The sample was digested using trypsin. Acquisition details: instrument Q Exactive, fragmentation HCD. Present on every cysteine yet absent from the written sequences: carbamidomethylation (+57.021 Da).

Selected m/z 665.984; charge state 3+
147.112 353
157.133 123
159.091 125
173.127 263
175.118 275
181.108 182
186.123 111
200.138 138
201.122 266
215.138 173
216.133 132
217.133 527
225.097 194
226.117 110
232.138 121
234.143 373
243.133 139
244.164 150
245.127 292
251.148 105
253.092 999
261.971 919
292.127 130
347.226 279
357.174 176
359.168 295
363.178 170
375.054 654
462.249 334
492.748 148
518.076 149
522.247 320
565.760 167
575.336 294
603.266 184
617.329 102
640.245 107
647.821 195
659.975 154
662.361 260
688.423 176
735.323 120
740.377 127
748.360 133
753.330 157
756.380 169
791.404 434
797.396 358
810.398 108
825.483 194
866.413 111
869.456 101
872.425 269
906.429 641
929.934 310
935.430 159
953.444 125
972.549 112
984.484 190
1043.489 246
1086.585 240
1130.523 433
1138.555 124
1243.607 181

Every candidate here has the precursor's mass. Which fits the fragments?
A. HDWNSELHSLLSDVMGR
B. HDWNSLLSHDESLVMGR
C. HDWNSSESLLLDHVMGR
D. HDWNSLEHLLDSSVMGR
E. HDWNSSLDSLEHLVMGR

Final answer: B, HDWNSLLSHDESLVMGR. Compare the matched b and y ions: 8 for A, 21 for B, 8 for C, 10 for D and 9 for E.

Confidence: high
Annotated peaks: [(175.12, "y1 +R"), (232.14, "y2 +G"), (363.18, "y3 +M"), (462.25, "y4 +V"), (575.34, "y5 +L"), (662.36, "y6 +S"), (791.40, "y7 +E"), (906.43, "y8 +D"), (1043.49, "y9 +H"), (522.25, "y9++"), (1130.52, "y10 +S"), (565.76, "y10++"), (1243.61, "y11 +L"), (872.43, "y15++"), (929.93, "y16++ +D"), (253.09, "b2 +HD"), (640.25, "b5 +WNS"), (753.33, "b6 +L"), (866.41, "b7 +L"), (953.44, "b8 +S"), (603.27, "b10++ +HD"), (735.32, "b6-H2O"), (935.43, "b8-H2O"), (225.10, "a2"), (659.98, "precursor-H2O+++"), (173.13, "internal-SL-CO"), (201.12, "internal-SL"), (159.09, "imm W")]